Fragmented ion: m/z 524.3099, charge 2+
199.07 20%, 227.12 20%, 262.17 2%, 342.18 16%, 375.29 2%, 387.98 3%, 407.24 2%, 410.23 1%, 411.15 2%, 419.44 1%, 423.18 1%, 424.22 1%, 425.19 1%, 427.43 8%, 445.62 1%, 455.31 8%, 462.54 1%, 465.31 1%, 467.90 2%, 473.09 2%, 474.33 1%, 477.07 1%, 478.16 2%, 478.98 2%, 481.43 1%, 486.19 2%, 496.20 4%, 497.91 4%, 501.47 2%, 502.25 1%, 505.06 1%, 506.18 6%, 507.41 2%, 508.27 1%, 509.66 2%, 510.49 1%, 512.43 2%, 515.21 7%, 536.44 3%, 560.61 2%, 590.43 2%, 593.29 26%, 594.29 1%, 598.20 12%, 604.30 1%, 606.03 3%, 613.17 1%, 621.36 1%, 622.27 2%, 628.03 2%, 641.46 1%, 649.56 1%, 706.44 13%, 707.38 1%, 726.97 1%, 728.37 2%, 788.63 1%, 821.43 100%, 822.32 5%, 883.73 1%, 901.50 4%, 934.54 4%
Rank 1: LLDLGEFIK (0.99)
Mods: none; Elemental formula: C50H82N10O14; Calculated mass: 1046.6012 Da; Measured neutral mass: 1046.605 Da
Fragment matches:
199.07	a2
227.12	b2
342.18	b3
407.24	y3
411.15	y7^2
455.31	b4
512.43	b5
515.21	precursor-H2O^2
536.44	y4
593.29	y5
594.29	y5+i
706.44	y6
707.38	y6+i
821.43	y7
822.32	y7+i
901.50	b8
934.54	y8

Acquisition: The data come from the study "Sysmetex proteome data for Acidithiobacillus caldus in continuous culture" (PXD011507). Source species: Acidithiobacillus caldus. Experimental condition: strain: DSM 8584; genome: GCF_000175575.2; setting: axenic continuous culture, 38 °C; medium: Mackintosh basal salt medium with 5 mM potassium tetrathionate, pH 2.0. The proteins were cleaved with trypsin. MS/MS on LTQ Orbitrap Elite, fragmentation by CID. Low-resolution MS/MS; allow 0.5 m/z on fragment masses.